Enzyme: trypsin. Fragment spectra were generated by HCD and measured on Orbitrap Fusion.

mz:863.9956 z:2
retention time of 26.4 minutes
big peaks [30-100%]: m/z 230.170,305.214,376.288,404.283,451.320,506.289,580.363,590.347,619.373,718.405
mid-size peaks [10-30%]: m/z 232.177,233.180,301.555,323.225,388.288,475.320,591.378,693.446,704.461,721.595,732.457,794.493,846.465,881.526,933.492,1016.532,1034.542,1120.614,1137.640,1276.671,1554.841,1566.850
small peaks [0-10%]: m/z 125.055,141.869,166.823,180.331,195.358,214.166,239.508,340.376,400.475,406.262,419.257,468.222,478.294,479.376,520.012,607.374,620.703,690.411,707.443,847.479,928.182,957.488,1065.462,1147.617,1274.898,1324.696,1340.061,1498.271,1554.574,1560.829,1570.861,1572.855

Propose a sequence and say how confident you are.
(tmtpro)-VADQQSTLEK(tmtpro), probability 99%

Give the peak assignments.
404.283 (b1); 451.320 (y1); 305.214 (intact tag); 590.347 (b3); 376.288 (a1); 580.363 (y2); 718.405 (b4); 693.446 (y3); 475.320 (b2); 846.465 (b5); 1016.532 (b7-H2O); 881.526 (y5); 1120.614 (y7-NH3); 794.493 (y4); 1276.671 (b9); 933.492 (b6); 1034.542 (b7); 1137.640 (y7); 690.411 (a4); 1147.617 (b8)

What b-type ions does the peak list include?
b1, b2, b3, b4, b5, b6, b7, b8 and b9.

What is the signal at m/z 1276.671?
m/z 1276.671 is identified as b9, representing the first 9 residues (VADQQSTLE), charge 1+.